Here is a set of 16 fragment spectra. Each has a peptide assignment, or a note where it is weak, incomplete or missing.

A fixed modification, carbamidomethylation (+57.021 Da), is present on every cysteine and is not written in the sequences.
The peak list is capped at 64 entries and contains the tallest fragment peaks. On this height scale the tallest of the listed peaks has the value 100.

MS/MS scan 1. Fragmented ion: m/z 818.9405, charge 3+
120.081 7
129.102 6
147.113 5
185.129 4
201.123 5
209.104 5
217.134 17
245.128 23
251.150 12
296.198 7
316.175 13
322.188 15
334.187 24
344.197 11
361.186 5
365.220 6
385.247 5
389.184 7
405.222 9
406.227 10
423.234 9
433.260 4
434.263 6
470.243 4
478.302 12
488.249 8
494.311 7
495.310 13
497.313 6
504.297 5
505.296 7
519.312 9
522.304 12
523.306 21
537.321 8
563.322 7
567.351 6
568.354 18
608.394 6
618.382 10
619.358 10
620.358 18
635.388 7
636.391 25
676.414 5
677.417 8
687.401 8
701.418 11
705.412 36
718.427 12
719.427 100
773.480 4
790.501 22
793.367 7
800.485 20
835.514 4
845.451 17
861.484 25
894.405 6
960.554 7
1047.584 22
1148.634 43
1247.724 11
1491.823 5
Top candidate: unassigned

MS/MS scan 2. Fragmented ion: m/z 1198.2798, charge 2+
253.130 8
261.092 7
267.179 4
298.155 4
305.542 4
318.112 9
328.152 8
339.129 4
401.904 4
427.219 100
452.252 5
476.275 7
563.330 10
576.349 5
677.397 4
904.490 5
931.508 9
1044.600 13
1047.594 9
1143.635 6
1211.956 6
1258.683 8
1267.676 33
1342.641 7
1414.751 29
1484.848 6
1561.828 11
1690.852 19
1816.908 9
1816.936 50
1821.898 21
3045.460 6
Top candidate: unidentified

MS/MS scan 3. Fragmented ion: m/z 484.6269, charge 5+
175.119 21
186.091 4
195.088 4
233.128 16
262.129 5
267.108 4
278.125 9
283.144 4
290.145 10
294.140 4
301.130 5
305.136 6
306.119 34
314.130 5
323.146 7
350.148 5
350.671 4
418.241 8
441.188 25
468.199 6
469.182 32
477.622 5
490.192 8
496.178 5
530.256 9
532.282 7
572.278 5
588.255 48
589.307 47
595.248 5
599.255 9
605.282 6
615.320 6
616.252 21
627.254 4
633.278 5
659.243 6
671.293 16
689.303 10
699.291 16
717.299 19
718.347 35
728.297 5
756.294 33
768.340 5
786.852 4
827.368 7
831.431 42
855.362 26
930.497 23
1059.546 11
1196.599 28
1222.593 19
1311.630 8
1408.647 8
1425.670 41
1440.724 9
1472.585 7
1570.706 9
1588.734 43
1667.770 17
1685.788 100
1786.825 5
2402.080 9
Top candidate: QGHYFTPYNDHEVLEGNKDR
Match probability: 99%
PTMs: none
Mass error: -0.3 ppm
Matched intensity: 69%
Residues whose order the peaks leave open: Q1-H3, Y4-F5
Explained peaks: y14 1685.788 | y5 589.307 | y13 1588.734 | y7 831.431 | y12 1425.670 | y6 718.347 | b3-NH3 306.119 | internal-PYNDHE 756.294 | b4-NH3 469.182 | y10 1196.599 | y8 930.497 | y1 175.119 | b5-NH3 616.252 | b6-NH3 717.299 | y14-H2O 1667.770 | y9 1059.546 | y2 290.145 | y3 418.241 | y12-NH3 1408.647 | y11 1311.630 | internal-PYND 490.192 | b12-NH3 1472.585 | b3 323.146 | y4 532.282 | b3-H2O 305.136 | a5 605.282 | b4-H2O 468.199 | internal-HY 301.130 | internal-NDHE 496.178 | y5-NH3 572.278 | y15 1786.825 | b5 633.278 | internal-PYNDH 627.254 | internal-GH 195.088 | internal-HE 267.108 | y6-H2O++ 350.671

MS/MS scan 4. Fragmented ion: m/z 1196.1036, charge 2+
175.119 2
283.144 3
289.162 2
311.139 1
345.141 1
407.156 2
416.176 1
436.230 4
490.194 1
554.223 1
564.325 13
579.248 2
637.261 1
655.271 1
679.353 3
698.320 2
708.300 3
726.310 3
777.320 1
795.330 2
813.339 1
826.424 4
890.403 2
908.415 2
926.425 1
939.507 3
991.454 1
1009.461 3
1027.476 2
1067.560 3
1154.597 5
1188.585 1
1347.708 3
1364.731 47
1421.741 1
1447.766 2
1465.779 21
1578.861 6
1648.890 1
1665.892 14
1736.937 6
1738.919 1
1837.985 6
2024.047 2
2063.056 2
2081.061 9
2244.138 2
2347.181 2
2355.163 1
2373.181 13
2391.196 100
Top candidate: FYGGETASLTPLSQLFDKFNR
Match probability: 99%
PTMs: none
Mass error: +0.8 ppm
Matched intensity: 91%
Residues whose order the peaks leave open: G4-E5, P11-L12
Explained peaks: prec 2391.196 | y11 1364.731 | y12 1465.779 | y14 1665.892 | y4 564.325 | y19 2081.061 | y16 1837.985 | y15 1736.937 | y13 1578.861 | y9 1154.597 | y3 436.230 | y6 826.424 | y7 939.507 | b10-H2O 1009.461 | y5 679.353 | y11-NH3 1347.708 | b7 726.310 | b7-H2O 708.300 | y8 1067.560 | a2 283.144 | b10 1027.476 | b9-H2O 908.415 | b8-H2O 795.330 | y2 289.162 | a7 698.320 | y12-H2O 1447.766 | internal-YGGE 407.156 | y1 175.119 | y19-H2O 2063.056 | y18 2024.047 | y20 2244.138 | b6 655.271 | b6-H2O 637.261 | b5 554.223 | b9 926.425 | b8 813.339 | b2 311.139 | internal-GGET 345.141

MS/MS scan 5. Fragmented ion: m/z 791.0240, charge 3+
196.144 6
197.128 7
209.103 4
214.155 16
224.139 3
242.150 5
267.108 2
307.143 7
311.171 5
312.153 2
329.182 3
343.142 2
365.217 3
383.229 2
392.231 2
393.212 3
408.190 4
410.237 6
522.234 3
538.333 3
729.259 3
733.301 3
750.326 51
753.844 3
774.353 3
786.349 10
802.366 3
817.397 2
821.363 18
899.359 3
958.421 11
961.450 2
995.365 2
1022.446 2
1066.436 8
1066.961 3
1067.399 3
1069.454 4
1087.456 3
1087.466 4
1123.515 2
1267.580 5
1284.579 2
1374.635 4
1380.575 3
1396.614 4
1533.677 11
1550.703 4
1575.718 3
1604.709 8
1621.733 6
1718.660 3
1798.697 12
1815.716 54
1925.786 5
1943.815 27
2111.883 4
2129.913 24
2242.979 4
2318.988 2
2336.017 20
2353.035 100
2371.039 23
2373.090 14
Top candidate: QISVKPNCANGDEHAPMNTCK
Match probability: 99%
PTMs: only the fixed ones
Mass error: -0.6 ppm
Matched intensity: 57%
Residues whose order the peaks leave open: N7-D12, P16-M17, C20-K21
Explained peaks: y16 1815.716 | y6 750.326 | y17 1943.815 | y19 2129.913 | y7 821.363 | a2 214.155 | y16-NH3 1798.697 | y8 958.421 | b14-NH3 1533.677 | b15-NH3 1604.709 | y2 307.143 | b4-H2O 410.237 | b15 1621.733 | b2 242.150 | b3-H2O 311.171 | b12-NH3 1267.580 | y17-H2O 1925.786 | b13-NH3 1396.614 | y9 1087.466 | internal-HA 209.103 | y3 408.190 | y9-H2O 1069.454 | b14 1550.703 | y20 2242.979 | b2-H2O 224.139 | y4 522.234 | y15 1718.660 | b3 329.182 | b5-H2O 538.333 | b15-H2O++ 802.366 | y16-H2O++ 899.359 | y6-NH3 733.301 | b3-NH3 312.153 | internal-EH 267.108 | internal-PMN 343.142

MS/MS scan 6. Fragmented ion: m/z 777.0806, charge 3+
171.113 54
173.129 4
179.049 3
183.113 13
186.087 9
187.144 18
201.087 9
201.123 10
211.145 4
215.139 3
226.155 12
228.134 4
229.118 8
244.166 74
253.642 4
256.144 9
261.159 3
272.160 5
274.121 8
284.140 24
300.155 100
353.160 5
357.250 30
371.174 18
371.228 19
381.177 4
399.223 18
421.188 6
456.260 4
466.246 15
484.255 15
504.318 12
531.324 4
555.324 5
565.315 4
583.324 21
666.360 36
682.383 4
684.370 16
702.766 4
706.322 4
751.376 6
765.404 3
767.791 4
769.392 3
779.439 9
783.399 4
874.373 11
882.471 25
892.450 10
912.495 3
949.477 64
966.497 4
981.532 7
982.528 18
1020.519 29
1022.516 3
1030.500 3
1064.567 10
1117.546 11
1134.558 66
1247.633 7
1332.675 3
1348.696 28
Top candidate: VAEVPWSLVTINAGDCLFLPK
Match probability: 99%
PTMs: only the fixed ones
Mass error: +0.5 ppm
Matched intensity: 81%
Residues whose order the peaks leave open: V1-A2, P5-S7, T10-I11, G14-L17, P20-K21
Explained peaks: b3 300.155 | y2 244.166 | y10 1134.558 | y8 949.477 | b2 171.113 | y3 357.250 | y9 1020.519 | y12 1348.696 | b8 882.471 | internal-PW 284.140 | internal-PWSLV 583.324 | a4 371.228 | b4 399.223 | internal-TI-CO 187.144 | internal-PWS 371.174 | internal-PWSLVT 684.370 | internal-PWSL 484.255 | internal-SL-H2O 183.113 | y2-H2O 226.155 | y4 504.318 | b10-H2O 1064.567 | internal-SL 201.123 | internal-PW-CO 256.144 | internal-NA 186.087 | internal-AE 201.087 | internal-EV 229.118 | internal-WS 274.121 | b9 981.532 | internal-CLF 421.188 | b7-H2O 751.376 | internal-PWS-H2O 353.160 | a3 272.160 | internal-SL-CO 173.129 | internal-LP 211.145 | internal-IN 228.134 | internal-LF 261.159 | internal-TI 215.139 | b7 769.392

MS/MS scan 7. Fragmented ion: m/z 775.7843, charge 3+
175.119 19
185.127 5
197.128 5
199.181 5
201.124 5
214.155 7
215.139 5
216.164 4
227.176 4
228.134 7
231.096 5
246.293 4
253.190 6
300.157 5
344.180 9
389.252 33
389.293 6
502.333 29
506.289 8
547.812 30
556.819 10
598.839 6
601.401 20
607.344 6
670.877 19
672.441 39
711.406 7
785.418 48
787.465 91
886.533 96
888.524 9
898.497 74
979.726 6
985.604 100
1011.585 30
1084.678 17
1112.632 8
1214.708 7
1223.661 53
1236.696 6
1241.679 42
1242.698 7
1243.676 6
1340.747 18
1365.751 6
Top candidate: VRTELADLLTEVVVDAVLTIR
Match probability: 99%
PTMs: none
Mass error: -0.2 ppm
Matched intensity: 90%
Residues whose order the peaks leave open: V1-D7, T19-I20
Explained peaks: y9 985.604 | y8 886.533 | y7 787.465 | b8 898.497 | b11-H2O 1223.661 | b7 785.418 | b11 1241.679 | y6 672.441 | y3 389.252 | b9 1011.585 | b10-H2O++ 547.812 | y4 502.333 | y5 601.401 | b12++ 670.877 | y1 175.119 | b12 1340.747 | y10 1084.678 | b10++ 556.819 | internal-TEL 344.180 | b10 1112.632 | b9++ 506.289 | b13-H2O++ 711.406 | y11-NH3++ 598.839 | internal-LA 185.127 | internal-LT 215.139 | internal-TE 231.096 | internal-LAD 300.157 | internal-LT-H2O 197.128 | internal-LL-CO 199.181 | internal-LL 227.176

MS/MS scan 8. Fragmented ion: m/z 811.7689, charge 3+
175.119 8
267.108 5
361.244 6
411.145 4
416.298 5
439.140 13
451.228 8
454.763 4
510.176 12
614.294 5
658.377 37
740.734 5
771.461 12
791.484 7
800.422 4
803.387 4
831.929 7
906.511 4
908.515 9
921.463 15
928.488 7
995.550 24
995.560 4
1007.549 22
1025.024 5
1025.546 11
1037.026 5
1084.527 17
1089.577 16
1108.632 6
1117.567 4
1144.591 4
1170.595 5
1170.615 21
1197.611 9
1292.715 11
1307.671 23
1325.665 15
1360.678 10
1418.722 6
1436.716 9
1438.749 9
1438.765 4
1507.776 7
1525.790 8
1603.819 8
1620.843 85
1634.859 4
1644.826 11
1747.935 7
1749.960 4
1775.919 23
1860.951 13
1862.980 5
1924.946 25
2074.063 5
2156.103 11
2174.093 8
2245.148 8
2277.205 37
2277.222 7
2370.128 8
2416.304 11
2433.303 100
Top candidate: GVGPMKDHVYLQLSHLPAETLK
Match probability: 99%
PTMs: none
Mass error: -1.5 ppm
Matched intensity: 52%
Residues whose order the peaks leave open: G1-V2, P4-V9, P17-E19, L21-K22
Explained peaks: prec 2433.303 | y20 2277.205 | y6 658.377 | y9 995.550 | b16 1775.919 | b12-H2O 1307.671 | b10 1084.527 | b9 921.463 | b12 1325.665 | y7 771.461 | b20-H2O 2156.103 | b15-H2O 1644.826 | b13 1438.749 | b11 1197.611 | y8 908.515 | b14 1525.790 | b20 2174.093 | a16 1747.935 | b15++ 831.929 | b17-NH3++ 928.488 | b14-H2O 1507.776 | y3 361.244 | y10 1108.632 | y19+++ 740.734 | b19++ 1037.026 | y8++ 454.763

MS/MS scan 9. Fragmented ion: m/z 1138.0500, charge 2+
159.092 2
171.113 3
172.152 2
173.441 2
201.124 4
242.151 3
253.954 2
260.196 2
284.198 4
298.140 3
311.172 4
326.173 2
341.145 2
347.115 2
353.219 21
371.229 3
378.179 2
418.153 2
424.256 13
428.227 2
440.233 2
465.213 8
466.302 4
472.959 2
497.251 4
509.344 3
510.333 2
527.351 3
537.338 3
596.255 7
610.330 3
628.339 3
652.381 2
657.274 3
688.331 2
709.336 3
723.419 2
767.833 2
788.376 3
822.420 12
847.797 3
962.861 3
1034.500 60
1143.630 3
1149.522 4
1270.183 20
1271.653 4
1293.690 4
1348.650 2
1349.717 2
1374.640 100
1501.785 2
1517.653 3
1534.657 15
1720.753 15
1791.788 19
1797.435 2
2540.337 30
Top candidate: GILSIAWCPQDPDLLMSCAK
Match probability: 99%
PTMs: only the fixed ones
Mass error: +0.3 ppm
Matched intensity: 69%
Residues whose order the peaks leave open: G1-I2, P9-Q10, P12-D13, C18-K20
Explained peaks: y12 1374.640 | y9 1034.500 | b4-H2O 353.219 | y15 1791.788 | y13 1534.657 | y14 1720.753 | y7 822.420 | y4 465.213 | y5 596.255 | y10 1149.522 | b5-H2O 466.302 | b3 284.198 | y2-NH3 201.124 | b4 371.229 | y13-NH3 1517.653 | y6 709.336 | b6-H2O 537.338 | b2 171.113 | imm. W 159.092 | y3 378.179 | y13++ 767.833 | internal-PQD 341.145 | internal-AWC 418.153 | b7-H2O 723.419 | internal-PDL 326.173 | internal-WC 347.115

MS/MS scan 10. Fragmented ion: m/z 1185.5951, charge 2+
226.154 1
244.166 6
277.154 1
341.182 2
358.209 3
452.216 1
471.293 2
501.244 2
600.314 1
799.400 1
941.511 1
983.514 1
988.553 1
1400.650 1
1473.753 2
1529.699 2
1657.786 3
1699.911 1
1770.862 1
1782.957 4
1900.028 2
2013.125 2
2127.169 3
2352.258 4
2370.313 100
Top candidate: VTWNVIKENMGDAIYALSSMK
Match probability: 90%
PTMs: none
Mass error: -0.1 ppm
Matched intensity: 9%
Residues whose order the peaks leave open: V1-N4, N9-D12, A13-I14, Y15-L17, S18-K21
Explained peaks: y15 1657.786 | b4 501.244 | y14 1529.699 | b5 600.314 | y4 452.216 | y7 799.400 | y9 983.514 | y16 1770.862 | y13 1400.650

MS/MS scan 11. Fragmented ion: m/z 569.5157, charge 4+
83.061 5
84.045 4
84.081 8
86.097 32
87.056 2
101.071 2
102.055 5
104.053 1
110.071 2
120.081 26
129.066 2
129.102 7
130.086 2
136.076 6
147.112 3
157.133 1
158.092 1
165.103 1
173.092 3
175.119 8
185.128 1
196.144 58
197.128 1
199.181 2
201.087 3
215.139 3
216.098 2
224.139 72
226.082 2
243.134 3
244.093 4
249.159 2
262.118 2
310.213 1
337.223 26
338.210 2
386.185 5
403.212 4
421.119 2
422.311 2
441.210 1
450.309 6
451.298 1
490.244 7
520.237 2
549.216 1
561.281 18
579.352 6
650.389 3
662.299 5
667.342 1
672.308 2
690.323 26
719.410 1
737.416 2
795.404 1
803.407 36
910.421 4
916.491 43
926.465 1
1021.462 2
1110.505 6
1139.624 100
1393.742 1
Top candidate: KCMELFNEIAEDQDNYKK
Match probability: 90%
PTMs: only the fixed ones
Mass error: +1.8 ppm
Matched intensity: 20%
Residues whose order the peaks leave open: K1-E4, F6-I9, D14-K17
Explained peaks: imm. L/I 86.097 | imm. F 120.081 | imm. K-NH3 84.081 | y1-H2O 129.102 | imm. Y 136.076 | y9 1110.505 | b5 662.299 | imm. E 102.055 | y7 910.421 | imm. E-H2O 84.045 | y1 147.112 | imm. N 87.056 | y8-H2O 1021.462 | y1-NH3 130.086 | imm. Q 101.071 | y8++ 520.237 | b4 549.216 | y5 667.342 | imm. M 104.053 | y6 795.404

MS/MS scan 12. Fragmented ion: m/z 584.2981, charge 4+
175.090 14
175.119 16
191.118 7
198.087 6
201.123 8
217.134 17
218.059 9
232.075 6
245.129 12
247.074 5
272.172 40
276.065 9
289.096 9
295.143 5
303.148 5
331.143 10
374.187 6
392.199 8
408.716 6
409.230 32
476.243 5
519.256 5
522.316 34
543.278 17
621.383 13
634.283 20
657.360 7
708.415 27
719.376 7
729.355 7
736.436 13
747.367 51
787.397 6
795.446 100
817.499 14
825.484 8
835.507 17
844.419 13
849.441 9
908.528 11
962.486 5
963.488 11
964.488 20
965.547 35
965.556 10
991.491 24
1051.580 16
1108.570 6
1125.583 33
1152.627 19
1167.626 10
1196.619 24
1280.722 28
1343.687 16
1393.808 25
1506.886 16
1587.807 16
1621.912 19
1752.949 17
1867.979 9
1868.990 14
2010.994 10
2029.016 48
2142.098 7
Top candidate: GFKGEDLPFFACGISSVIHPR
Match probability: 99%
PTMs: only the fixed ones
Mass error: +0.3 ppm
Matched intensity: 57%
Residues whose order the peaks leave open: G1-E5
Explained peaks: y7 795.446 | b7 747.367 | y2 272.172 | y4 522.316 | y10 1125.583 | y3 409.230 | y6 708.415 | b9 991.491 | y11 1196.619 | b6 634.283 | internal-PF-CO 217.134 | y1 175.119 | y14 1587.807 | y12 1343.687 | b8 844.419 | y5 621.383 | internal-PF 245.129 | y8 908.528 | a9 963.488 | internal-CGI 331.143 | y9 965.556 | internal-CG 218.059 | internal-ACG 289.096 | internal-PFF 392.199 | internal-IS 201.123 | b7-H2O 729.355 | a7 719.376 | internal-AC 232.075 | b7++ 374.187 | b5 519.256 | internal-FF 295.143

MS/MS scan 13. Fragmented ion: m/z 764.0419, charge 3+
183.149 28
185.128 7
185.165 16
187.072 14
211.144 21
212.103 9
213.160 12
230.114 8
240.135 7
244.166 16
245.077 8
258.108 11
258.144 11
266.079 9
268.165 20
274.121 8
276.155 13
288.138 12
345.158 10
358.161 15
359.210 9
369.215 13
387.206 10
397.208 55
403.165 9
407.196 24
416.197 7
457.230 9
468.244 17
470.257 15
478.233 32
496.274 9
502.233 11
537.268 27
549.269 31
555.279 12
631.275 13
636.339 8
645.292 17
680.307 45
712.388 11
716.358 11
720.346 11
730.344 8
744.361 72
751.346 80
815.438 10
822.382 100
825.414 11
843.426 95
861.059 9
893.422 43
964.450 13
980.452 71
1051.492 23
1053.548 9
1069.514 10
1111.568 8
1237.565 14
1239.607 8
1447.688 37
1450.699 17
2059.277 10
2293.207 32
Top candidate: VGMVDEIVPLGEASAAAMAAMEK
Match probability: 99%
PTMs: none
Mass error: -0.7 ppm
Matched intensity: 78%
Residues whose order the peaks leave open: V1-M3, P9-L10, G11-E12, E22-K23
Explained peaks: y8 822.382 | b8 843.426 | y7 751.346 | b7 744.361 | y10 980.452 | internal-PLGE 397.208 | y6 680.307 | y9 893.422 | y15 1447.688 | y4 478.233 | y5 549.269 | internal-PL-CO 183.149 | y3 407.196 | y11 1051.492 | internal-PL 211.144 | internal-PLG 268.165 | internal-PLGEA 468.244 | internal-IV-CO 185.165 | internal-DEI 358.161 | internal-GE 187.072 | y13 1237.565 | y2 276.155 | b6 631.275 | internal-PLGEAS 555.279 | b3 288.138 | internal-IV 213.160 | b8-H2O 825.414 | y2-H2O 258.144 | internal-GEA 258.108 | b5 502.233 | b4 387.206 | a8 815.438 | internal-AAAM 345.158 | internal-VDEI 457.230 | internal-GMVD 403.165 | internal-ASA-H2O 212.103 | a4 359.210 | internal-AAM 274.121 | internal-DE 245.077 | internal-ASA 230.114

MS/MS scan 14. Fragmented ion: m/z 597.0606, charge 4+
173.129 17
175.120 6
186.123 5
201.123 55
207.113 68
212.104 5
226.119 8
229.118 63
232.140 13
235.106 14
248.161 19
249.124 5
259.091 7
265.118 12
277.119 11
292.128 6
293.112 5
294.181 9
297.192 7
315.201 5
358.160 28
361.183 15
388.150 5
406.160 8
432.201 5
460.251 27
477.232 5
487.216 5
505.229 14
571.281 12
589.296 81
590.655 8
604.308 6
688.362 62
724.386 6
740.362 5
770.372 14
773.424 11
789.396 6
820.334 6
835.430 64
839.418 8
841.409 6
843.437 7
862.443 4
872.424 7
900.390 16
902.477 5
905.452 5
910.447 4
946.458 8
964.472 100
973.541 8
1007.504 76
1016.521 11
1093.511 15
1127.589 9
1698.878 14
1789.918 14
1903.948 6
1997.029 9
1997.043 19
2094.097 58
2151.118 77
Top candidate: AYGPGLQHAQLNKPADFTVETK
Match probability: 90%
PTMs: none
Mass error: +0.3 ppm
Matched intensity: 35%
Residues whose order the peaks leave open: A1-Y2, G5-Q7, H8-K13, F17-E20, T21-K22
Explained peaks: y20 2151.118 | y9 1007.504 | a2 207.113 | y19 2094.097 | b13+++ 460.251 | y18 1997.043 | y2 248.161 | b2 235.106 | y15 1698.878 | y7 839.418 | internal-KPA 297.192 | y6 724.386 | b3 292.128 | internal-FTVE 477.232 | internal-GPG 212.104 | y16-NH3++ 905.452 | y8 910.447

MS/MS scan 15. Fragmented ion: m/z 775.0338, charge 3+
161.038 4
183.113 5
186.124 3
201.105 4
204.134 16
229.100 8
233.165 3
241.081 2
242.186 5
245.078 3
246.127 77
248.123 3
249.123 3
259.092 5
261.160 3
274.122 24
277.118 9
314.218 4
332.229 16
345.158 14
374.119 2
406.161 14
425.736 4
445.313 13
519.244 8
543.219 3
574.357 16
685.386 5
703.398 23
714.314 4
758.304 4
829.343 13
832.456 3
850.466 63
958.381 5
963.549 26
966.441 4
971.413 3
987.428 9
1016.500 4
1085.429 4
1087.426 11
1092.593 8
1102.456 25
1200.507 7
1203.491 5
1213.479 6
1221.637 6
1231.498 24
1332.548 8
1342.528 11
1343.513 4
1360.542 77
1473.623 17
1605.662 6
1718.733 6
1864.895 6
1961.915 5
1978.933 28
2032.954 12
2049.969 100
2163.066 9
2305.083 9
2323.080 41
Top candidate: CLANNREEDEEIFEELKGK
Match probability: 99%
PTMs: only the fixed ones
Mass error: -0.1 ppm
Matched intensity: 88%
Residues whose order the peaks leave open: N5-E8, G18-K19
Explained peaks: y17 2049.969 | a2 246.127 | b11 1360.542 | y7 850.466 | prec 2323.080 | y16 1978.933 | y8 963.549 | b9 1102.456 | b2 274.122 | b10 1231.498 | y6 703.398 | b12 1473.623 | y3 332.229 | y5 574.357 | y2 204.134 | internal-FEE 406.161 | b3 345.158 | y4 445.313 | y17-NH3 2032.954 | b11-H2O 1342.528 | internal-FE 277.118 | y18 2163.066 | b8 987.428 | y9 1092.593 | a11 1332.548 | internal-EEIF 519.244 | y15 1864.895 | y10 1221.637 | b10-H2O 1213.479 | internal-LK 242.186 | y16-NH3 1961.915 | internal-EE 259.092 | y6-H2O 685.386 | b9-NH3 1085.429 | y3-H2O 314.218 | y7++ 425.736 | b11-NH3 1343.513 | internal-FE-CO 249.123 | internal-ED 245.078 | y7-H2O 832.456 | b9-NH3++ 543.219 | internal-IF-CO 233.165 | y2-H2O 186.124 | internal-IF 261.160 | internal-EED 374.119 | internal-EE-H2O 241.081

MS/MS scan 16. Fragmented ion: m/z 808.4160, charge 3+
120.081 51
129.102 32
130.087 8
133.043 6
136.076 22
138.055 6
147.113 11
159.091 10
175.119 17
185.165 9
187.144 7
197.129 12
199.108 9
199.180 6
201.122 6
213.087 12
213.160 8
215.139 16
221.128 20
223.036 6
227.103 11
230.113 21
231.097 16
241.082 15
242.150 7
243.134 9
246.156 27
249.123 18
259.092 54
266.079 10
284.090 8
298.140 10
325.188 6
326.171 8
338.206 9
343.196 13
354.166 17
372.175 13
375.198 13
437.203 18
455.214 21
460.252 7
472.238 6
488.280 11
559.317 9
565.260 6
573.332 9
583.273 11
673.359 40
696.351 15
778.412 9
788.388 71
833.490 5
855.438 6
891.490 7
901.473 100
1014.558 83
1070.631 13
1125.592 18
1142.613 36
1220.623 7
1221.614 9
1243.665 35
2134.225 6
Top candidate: [-17.0265]-QLIIEASPM[+15.9949]RLPGYSPETFFK
Match probability: 55%
Other possibilities: [-17.0265]-QLIIEASPMRLP[+15.9949]GYSPETFFK [5%]
The doubt is over which residue is modified.
Explained peaks (best match): imm. F 120.081 | y1-H2O 129.102 | imm. Y 136.076 | y3++ 221.128 | a2 197.129 | y1 147.113 | b3 338.206 | y1-NH3 130.087 | y7 855.438

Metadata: Species of origin: Nematostella vectensis. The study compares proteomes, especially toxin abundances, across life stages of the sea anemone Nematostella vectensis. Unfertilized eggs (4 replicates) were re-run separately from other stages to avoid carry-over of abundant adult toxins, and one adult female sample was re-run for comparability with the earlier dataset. Digestion was done with trypsin. Spectra from Q Exactive. These are deconvoluted peaks, so an ion of higher charge, the precursor included, can appear at its 1+ m/z.